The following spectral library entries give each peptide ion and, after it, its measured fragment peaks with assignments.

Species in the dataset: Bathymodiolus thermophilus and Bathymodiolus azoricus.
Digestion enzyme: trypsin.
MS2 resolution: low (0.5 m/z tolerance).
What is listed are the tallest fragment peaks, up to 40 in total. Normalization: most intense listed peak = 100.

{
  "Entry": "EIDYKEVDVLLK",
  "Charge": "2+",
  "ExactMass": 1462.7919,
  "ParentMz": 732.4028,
  "peak_list": [[723.6, 100, "parent-H2O^2+"], [554.0, 17, "y9^2+"], [724.4, 17], [472.4, 16, "y4"], [815.5, 14, "y7"], [611.3, 9, "y10^2+"], [992.4, 9, "b8"], [943.6, 8, "y8"], [1106.7, 8, "y9"], [816.5, 7, "y7 iso1"], [668.2, 7], [612.0, 6], [917.5, 5], [686.5, 5, "y6"], [714.3, 5], [632.4, 5, "b5-NH3"], [715.2, 5], [473.3, 4, "y4 iso1"], [944.6, 4, "y8 iso1"], [587.4, 4, "y5"], [1204.6, 4, "b10"], [1016.4, 4], [1221.6, 4, "y10"], [968.8, 4], [716.1, 4], [1317.7, 3], [993.5, 3, "b8 iso1"], [703.4, 3], [974.5, 3, "b8-H2O"], [833.5, 3], [1318.7, 3], [260.3, 3, "y2"], [373.5, 3], [720.4, 3], [985.1, 3], [760.3, 3, "b6-H2O"], [554.8, 3], [975.4, 3], [1222.8, 2, "y10 iso1"], [762.4, 2]]
}
How sure: 99%